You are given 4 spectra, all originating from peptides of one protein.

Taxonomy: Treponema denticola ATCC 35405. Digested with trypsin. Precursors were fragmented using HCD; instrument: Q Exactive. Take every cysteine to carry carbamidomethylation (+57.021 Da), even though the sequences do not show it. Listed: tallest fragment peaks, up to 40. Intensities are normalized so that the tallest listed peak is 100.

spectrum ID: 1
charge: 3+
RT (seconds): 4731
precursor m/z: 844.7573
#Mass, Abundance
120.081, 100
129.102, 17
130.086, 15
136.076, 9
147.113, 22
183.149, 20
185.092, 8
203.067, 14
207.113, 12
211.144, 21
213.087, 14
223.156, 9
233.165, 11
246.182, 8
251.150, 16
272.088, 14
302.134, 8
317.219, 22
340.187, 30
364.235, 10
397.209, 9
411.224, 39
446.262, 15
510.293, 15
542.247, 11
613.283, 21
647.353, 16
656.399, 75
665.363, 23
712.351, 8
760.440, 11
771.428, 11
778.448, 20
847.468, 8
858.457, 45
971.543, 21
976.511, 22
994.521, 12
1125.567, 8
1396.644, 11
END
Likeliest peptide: ETALLHISEMSDSFISDPLEAVK (0.99)
Assigned peaks:
imm F 120.081
y6 656.399
y8 858.457
int PLEA 411.224
int PLE 340.187
b6 665.363
y1 147.113
b9-18 976.511
y3 317.219
int PL 211.144
y9 971.543
int PL-28 183.149
b7 778.448
y1-18 129.102
int LH 251.150
b6-18 647.353
b5-18 510.293
y4 446.262
y1-17 130.086
b2-18 213.087
int SD 203.067
b9 994.521
y7 771.428
b7-18 760.440
b13-18 1396.644
int LLH 364.235
b4-18 397.209
int LH-28 223.156
b10 1125.567
b3 302.134
b8-18 847.468
y2 246.182

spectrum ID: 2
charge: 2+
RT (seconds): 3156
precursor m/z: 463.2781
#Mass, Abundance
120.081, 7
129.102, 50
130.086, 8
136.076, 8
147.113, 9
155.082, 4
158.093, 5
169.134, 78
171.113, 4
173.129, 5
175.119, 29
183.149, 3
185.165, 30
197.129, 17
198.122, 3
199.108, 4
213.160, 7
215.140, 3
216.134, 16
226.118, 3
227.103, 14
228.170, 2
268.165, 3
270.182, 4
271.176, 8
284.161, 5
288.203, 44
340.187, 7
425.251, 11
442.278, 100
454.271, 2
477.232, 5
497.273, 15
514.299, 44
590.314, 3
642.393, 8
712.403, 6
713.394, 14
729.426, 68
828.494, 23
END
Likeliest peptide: VLGVDPGIR (0.99)
Assigned peaks:
y4 442.278
y2 288.203
a2 185.165
y1 175.119
y7 713.394
y4-17 425.251
y2-17 271.176
b2 213.160
y1-17 158.093
b3 270.182
int PGI 268.165
precursor-18^2 454.271

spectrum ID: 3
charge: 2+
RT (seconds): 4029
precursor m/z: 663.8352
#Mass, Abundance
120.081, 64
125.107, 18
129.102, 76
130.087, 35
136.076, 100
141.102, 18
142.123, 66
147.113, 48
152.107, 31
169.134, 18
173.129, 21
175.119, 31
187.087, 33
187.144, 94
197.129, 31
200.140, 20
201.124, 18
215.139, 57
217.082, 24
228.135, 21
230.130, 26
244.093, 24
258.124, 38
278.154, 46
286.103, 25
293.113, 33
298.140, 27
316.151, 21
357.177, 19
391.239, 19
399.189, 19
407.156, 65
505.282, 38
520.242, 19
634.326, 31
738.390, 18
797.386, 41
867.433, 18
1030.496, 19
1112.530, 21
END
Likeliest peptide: LTDSLYENIMK (0.99)
Assigned peaks:
imm Y 136.076
a2 187.144
y1-18 129.102
int YEN 407.156
b2 215.139
y1 147.113
y2 278.154
y6 797.386
y4 505.282
y1-17 130.087
int YE 293.113
y5 634.326
b2-18 197.129
int DSL-18 298.140
int TD 217.082
int EN 244.093
int DSL 316.151
y9 1112.530
int SL-28 173.129
int NI 228.135
int NI-28 200.140
y3 391.239
int LYEN 520.242
int ENI 357.177
int SL 201.124

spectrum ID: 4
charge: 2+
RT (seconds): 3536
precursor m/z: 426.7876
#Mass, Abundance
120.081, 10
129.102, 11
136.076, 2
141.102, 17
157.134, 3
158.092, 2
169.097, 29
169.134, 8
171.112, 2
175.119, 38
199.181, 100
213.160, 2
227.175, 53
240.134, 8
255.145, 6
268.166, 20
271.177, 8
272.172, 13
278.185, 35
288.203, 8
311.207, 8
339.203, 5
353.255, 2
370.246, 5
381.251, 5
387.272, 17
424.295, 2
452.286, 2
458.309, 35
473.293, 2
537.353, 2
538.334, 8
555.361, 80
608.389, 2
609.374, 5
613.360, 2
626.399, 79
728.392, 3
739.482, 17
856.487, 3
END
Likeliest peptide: LLAPAVLR (0.99)
Assigned peaks:
a2 199.181
y5 555.361
y6 626.399
b2 227.175
y1 175.119
y4 458.309
y5^2 278.185
int AP 169.097
int PAV 268.166
y3 387.272
int AP-28 141.102
y7 739.482
y2 288.203
y5-17 538.334
y2-17 271.177
int APA 240.134
y6-17 609.374
int APAV 339.203
int PAVL 381.251
y7^2 370.246
int VL 213.160
y1-17 158.092
int AV 171.112

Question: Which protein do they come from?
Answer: Tex protein, putative (TDE_1012, Q73NY8).

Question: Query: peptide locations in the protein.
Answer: LTDSLYENIMK (95-105), LLAPAVLR (290-297), VLGVDPGIR (333-341), ETALLHISEMSDSFISDPLEAVK (668-690).

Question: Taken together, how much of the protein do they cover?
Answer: The peptides include 51 of the 817 residues of the protein (6%).